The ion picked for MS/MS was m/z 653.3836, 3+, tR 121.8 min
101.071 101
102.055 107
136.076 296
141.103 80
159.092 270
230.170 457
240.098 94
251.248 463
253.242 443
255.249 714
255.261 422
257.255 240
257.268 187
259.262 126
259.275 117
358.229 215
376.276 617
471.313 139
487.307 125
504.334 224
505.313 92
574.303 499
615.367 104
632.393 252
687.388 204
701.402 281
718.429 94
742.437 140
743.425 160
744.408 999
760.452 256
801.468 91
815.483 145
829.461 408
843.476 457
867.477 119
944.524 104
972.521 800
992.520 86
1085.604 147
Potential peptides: {"(+229.16)-QTDLGVELIQQQK(+229.16)": 0.99}
PTMs: a TMT 6/10/11-plex tag on the N-terminus and a TMT 6/10/11-plex tag on K13
Theoretical neutral mass: 1957.1250 Da
Intensity explained: 56%
Bond coverage: 11 of 12
Protein match: Probable serine carboxypeptidase CPVL (A0A3Q2E5B4)
Organism: Cyprinodon variegatus
Neutral mass: 1957.129 Da
Order taken from the database: T2-D3
Ion assignments:
101.071 101 imm. Q
102.055 107 imm. E
136.076 296 unassigned
141.103 80 unassigned
159.092 270 unassigned
230.170 457 whole tag
240.098 94 unassigned
251.248 463 unassigned
253.242 443 unassigned
255.249 714 unassigned
255.261 422 unassigned
257.255 240 unassigned
257.268 187 unassigned
259.262 126 unassigned
259.275 117 unassigned
358.229 215 b1
376.276 617 y1
471.313 139 unassigned
487.307 125 y2-NH3
504.334 224 y2
505.313 92 unassigned
574.303 499 b3
615.367 104 y3-NH3
632.393 252 y3
687.388 204 b4
701.402 281 unassigned
718.429 94 unassigned
742.437 140 y4-H2O
743.425 160 y4-NH3
744.408 999 b5
760.452 256 y4
801.468 91 unassigned
815.483 145 a6
829.461 408 unassigned
843.476 457 b6
867.477 119 unassigned
944.524 104 a7
972.521 800 b7
992.520 86 unassigned
1085.604 147 b8

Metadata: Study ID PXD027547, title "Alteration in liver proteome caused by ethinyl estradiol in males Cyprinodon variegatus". Organism of origin: Cyprinodon variegatus. The peptides come from proteins digested with trypsin. Run on LTQ Orbitrap Elite.